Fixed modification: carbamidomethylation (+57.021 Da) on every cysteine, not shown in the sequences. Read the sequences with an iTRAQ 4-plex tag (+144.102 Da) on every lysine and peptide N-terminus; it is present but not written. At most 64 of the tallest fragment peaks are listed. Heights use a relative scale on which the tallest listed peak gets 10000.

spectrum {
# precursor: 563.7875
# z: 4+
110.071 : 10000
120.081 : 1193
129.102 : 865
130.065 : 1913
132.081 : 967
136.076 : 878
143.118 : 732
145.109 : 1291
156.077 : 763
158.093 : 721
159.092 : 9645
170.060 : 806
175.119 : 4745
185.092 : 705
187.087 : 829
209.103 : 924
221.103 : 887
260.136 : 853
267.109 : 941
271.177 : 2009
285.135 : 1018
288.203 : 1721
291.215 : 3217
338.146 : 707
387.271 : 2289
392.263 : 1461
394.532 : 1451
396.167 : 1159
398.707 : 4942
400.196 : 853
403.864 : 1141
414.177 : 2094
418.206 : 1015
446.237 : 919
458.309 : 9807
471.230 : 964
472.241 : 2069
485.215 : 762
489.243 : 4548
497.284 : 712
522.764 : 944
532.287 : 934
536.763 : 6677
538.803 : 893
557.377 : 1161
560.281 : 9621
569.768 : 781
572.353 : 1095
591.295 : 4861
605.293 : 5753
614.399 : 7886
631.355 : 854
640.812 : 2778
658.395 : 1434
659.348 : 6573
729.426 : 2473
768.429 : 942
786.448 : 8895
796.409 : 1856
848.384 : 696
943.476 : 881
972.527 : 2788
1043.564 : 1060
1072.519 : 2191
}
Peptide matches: {"DGTAAVHFEHAWGDGVAVLR": "secure, 99%"}
Monoisotopic mass: 2251.1256 Da | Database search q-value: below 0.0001 | Stretches of unproven order: G2-T3
Marked peaks: H immonium = 110.071 | y4 = 458.309 | W immonium = 159.092 | b5 = 560.281 | y8 = 786.448 | y6 = 614.399 | b9++ = 536.763 | b6 = 659.348 | b10++ = 605.293 | b7++ = 398.707 | y1 = 175.119 | b4 = 489.243 | y9 = 972.527 | b11++ = 640.812 | y7 = 729.426 | y3 = 387.271 | b9 = 1072.519 | int HFE = 414.177 | b8++ = 472.241 | y2-NH3 = 271.177 | b7 = 796.409 | y2 = 288.203 | tag ion = 145.109 | F immonium = 120.081 | y5 = 557.377 | int HFE-H2O = 396.167 | b10+++ = 403.864 | y10 = 1043.564 | int HF = 285.135 | b3 = 418.206 | b4-H2O = 471.230 | int EH = 267.109 | a5 = 532.287 | int HA = 209.103 | b8 = 943.476 | a6 = 631.355 | b3-H2O = 400.196 | b1 = 260.136 | int FEHA = 485.215 | y1-NH3 = 158.093 | int EHA = 338.146 | b15++ = 848.384

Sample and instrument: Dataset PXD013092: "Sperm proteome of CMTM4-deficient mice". Source organism: Mus musculus. The peptides result from digestion with trypsin. Note that the instrument was Q Exactive.